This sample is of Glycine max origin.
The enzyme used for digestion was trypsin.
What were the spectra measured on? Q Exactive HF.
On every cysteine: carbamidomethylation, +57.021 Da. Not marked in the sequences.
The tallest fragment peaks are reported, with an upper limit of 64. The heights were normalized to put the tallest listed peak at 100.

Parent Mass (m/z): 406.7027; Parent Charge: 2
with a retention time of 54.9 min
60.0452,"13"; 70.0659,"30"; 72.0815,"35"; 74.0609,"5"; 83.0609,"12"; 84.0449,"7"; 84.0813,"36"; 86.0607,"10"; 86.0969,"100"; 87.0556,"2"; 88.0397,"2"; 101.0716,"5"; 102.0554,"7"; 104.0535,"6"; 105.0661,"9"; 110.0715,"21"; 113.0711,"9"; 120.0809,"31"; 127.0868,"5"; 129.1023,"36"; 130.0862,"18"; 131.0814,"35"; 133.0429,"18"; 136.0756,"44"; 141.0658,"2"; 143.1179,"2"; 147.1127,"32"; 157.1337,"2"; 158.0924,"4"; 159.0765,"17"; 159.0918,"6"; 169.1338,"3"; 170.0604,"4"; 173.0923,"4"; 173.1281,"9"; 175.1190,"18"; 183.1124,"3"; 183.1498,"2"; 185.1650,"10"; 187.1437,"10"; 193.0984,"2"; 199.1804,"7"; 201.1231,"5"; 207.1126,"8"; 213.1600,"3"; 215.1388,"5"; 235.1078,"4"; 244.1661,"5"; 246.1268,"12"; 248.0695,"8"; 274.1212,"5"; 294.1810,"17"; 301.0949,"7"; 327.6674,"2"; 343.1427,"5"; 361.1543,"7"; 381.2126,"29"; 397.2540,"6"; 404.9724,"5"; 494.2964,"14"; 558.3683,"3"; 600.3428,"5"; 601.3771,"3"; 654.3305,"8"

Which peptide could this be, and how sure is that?
ASCISFK, 99%

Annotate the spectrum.
86.0969 [immonium L/I] | 129.1023 [y1-H2O] | 84.0813 [immonium K-NH3] | 131.0814 [a2] | 147.1127 [y1] | 120.0809 [immonium F] | 381.2126 [y3] | 133.0429 [immonium C(cam)] | 130.0862 [y1-NH3] | 294.1810 [y2] | 159.0765 [b2] | 494.2964 [y4] | 60.0452 [immonium S] | 654.3305 [y5] | 361.1543 [int SCI] | 301.0949 [b3-H2O] | 343.1427 [int SCI-H2O] | 327.6674 [y5^2] | 141.0658 [b2-H2O]

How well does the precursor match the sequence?
The theoretical m/z is 406.7022, which gives an error of +1.3 ppm.